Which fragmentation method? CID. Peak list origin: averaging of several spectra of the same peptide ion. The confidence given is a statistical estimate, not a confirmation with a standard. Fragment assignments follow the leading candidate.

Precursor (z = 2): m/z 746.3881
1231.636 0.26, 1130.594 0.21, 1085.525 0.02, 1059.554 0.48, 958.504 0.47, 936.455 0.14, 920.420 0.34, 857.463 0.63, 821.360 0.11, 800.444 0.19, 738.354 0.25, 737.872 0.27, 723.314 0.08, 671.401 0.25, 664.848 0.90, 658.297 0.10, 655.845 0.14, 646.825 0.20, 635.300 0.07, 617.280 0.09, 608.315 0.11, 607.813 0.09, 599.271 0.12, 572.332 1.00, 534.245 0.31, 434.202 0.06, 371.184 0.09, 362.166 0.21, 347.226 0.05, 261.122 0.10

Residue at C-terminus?
It is lysine (K).

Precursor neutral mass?
It comes to 1490.762 Da, via (m/z − 1.00728) × 2.

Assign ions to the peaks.
ion	m/z
b2	261.122
y3	347.226
b3	362.166
internal PTAT	371.184
b5	534.245
y5	572.332
y12-NH3^2+	607.813
y12-NH3^2+ 13C	608.315
b6-H2O	617.280
b6	635.300
y13-H2O^2+	655.845
y13^2+	664.848
y6	671.401
precursor-NH3^2+	737.872
y7	800.444
b8	821.360
y8	857.463
b9	920.420
y9	958.504
y10	1059.554
y11	1130.594
y12	1231.636

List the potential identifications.
1) YPTATTGEVPQSLK, 0.99

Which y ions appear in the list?
y3, y5, y6, y7, y8, y9, y10, y11, y12 and y13.

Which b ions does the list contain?
b2, b3, b5, b6, b8 and b9.

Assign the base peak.
The ion y5 accounts for m/z 572.332: the last 5 residues (PQSLK), charge 1+.

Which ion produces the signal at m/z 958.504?
m/z: 958.504 | Ion: y9 | Description: the last 9 residues (TGEVPQSLK), charge 1+